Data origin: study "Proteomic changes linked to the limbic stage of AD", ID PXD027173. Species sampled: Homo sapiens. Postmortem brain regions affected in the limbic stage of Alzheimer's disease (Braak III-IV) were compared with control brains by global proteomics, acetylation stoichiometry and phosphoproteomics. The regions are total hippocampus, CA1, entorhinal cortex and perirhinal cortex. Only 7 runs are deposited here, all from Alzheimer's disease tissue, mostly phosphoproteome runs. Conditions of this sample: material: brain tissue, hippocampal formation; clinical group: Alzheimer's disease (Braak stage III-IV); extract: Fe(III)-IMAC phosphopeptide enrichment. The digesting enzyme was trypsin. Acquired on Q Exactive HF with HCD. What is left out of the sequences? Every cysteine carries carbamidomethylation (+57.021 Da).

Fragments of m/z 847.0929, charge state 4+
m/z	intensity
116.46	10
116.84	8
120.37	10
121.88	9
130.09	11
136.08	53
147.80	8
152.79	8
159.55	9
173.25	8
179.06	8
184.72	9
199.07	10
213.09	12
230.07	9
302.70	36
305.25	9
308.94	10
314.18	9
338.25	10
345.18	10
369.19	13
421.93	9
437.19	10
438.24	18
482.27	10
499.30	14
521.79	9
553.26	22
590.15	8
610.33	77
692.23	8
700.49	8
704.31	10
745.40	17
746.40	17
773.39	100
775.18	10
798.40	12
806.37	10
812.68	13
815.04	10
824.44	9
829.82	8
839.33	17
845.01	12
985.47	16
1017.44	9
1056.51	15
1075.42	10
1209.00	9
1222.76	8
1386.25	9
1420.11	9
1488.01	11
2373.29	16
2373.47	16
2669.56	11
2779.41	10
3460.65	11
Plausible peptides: {"RPDIQYPDAT[Phospho]DEDIT[Phospho]SHMESEELN[Deamidated]GAYK": 0.90}
Modifications: phosphorylation on T10, phosphorylation on T15 and deamidation on N24; Molecular formula: C136H207N35O60P2S; Error: +0.2 ppm; Protein: Osteopontin (SPP1, P10451); Precursor neutral mass: 3384.342 Da
Peak assignments: 773.39 b6, 610.33 b5, 136.08 imm(Y), 553.26 y5, 438.24 y4, 745.40 a6, 985.47 b8, 1056.51 b9, 369.19 b3, 213.09 internal PD, 130.09 y1-NH3, 482.27 b4, 806.37 b14-H3PO4 2+, 829.82 y14-H2O 2+